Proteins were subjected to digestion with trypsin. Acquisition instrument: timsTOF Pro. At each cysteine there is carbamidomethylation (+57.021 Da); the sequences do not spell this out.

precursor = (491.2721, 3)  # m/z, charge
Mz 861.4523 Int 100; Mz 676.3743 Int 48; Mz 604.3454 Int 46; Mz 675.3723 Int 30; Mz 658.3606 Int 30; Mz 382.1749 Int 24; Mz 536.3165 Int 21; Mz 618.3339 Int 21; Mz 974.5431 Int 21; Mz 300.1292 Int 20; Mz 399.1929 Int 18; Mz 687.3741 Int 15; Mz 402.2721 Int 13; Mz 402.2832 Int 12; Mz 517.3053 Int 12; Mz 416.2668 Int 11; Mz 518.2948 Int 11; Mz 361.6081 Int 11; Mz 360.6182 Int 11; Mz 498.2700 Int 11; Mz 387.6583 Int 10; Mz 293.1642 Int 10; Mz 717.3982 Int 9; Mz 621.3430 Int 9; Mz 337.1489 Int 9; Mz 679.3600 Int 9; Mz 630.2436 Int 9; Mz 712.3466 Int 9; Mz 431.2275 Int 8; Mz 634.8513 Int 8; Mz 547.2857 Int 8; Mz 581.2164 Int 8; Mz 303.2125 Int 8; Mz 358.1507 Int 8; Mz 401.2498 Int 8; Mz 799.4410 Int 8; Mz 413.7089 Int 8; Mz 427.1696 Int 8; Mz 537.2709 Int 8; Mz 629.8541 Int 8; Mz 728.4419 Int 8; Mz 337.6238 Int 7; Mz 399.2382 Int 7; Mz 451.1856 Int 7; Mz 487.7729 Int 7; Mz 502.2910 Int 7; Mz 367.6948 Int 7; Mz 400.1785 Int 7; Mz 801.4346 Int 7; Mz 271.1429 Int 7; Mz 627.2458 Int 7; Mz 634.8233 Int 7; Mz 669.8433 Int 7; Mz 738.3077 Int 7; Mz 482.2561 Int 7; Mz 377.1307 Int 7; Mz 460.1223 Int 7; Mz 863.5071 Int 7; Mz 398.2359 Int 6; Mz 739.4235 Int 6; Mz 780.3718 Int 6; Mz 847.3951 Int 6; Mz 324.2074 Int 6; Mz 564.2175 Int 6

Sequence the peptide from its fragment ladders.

For precursor m/z 491.2721 and charge 3+: neutral mass 1470.794 Da.

y ladder, read from the C-terminal end, beginning with water plus a proton (19.018):
y2 303.2125: +284.1947 = a gap (could be K + R, in either order)
y3 402.2832: +99.0707 = V
y4 517.3053: +115.0221 = D
y5 604.3454: +87.0401 = S
y6 675.3723: +71.0269 = A
y7 861.4523: +186.0800 = W
y8 974.5431: +113.0908 = L/I
How far from the last y ion to MH+? 497.26 = residues not identified by this step

b ladder, starting at 1.007 for a proton, read from the N-terminus:
b(n) 271.1429: +270.1356 = a gap (could be N + R, in either order)
b(n) 399.1929: +128.0500 = Q
b(n) 498.2700: +99.0771 = V

Together the steps give <gap 270.1356>QVLWASDV<gap 284.1947>, with each open stretch written as its mass. Each L may be isoleucine.

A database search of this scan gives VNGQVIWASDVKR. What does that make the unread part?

270.1356 Da is VNG, whose residues add up to 270.133.
284.1947 Da is KR, whose residues add up to 284.196.
Whole peptide: calculated 1470.794 Da, measured 1470.794.

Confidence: 99%
Peak labels: 861.45 -> y7, 604.35 -> y5, 675.37 -> y6, 658.36 -> y6-NH3, 382.17 -> b4-NH3, 974.54 -> y8, 300.13 -> int NGQ, 399.19 -> b4, 402.28 -> y3, 517.31 -> y4, 498.27 -> b5, 621.34 -> y11-NH3²⁺, 431.23 -> y7²⁺, 303.21 -> y2, 629.85 -> y11²⁺, 399.24 -> int VIW, 487.77 -> y8²⁺, 271.14 -> b3, 398.24 -> int GQVI